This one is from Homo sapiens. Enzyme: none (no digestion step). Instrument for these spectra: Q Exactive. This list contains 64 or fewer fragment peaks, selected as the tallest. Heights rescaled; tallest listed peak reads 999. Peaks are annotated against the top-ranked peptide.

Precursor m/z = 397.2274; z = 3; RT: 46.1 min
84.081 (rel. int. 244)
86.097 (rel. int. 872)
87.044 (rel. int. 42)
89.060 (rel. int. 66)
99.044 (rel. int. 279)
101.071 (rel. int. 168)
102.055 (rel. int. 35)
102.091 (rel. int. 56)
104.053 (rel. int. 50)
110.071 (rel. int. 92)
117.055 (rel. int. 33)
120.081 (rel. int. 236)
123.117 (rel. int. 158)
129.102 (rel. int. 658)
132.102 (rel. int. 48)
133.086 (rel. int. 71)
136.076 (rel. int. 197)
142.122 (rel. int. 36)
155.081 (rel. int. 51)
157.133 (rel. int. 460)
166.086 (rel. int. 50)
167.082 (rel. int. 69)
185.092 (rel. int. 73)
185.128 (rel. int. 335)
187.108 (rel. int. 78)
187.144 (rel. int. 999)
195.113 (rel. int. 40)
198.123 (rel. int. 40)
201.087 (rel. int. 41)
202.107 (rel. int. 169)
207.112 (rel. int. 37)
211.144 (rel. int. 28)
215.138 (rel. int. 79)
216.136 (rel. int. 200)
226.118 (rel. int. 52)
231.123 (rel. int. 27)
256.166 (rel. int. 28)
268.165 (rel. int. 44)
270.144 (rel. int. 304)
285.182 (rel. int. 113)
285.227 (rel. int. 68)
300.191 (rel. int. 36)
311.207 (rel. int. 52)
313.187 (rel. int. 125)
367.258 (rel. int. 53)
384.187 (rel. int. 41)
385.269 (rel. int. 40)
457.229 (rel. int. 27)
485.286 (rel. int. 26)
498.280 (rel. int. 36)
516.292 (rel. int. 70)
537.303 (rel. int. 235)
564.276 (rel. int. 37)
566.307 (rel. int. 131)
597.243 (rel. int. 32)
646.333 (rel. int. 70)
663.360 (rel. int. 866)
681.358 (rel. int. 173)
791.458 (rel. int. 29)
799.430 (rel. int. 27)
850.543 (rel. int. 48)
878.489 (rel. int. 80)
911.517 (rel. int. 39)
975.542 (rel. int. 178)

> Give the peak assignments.
166.086 (y1); 566.307 (y4); 663.360 (y5); 791.458 (y6); 878.489 (y7); 975.542 (y8); 215.138 (b2); 646.333 (y5-17); 187.144 (a2); 313.187 (internal PSK); 498.280 (internal PPFR); 84.081 (imm. K-17); 86.097 (imm. L/I); 120.081 (imm. F)

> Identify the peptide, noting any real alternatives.
TLPSKPPFRF, 99%

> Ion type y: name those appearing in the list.
y1, y4, y5, y6, y7 and y8.

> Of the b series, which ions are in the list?
b2.

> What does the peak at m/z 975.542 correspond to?
The ion y8 accounts for m/z 975.542: the last 8 residues (PSKPPFRF), charge 1+.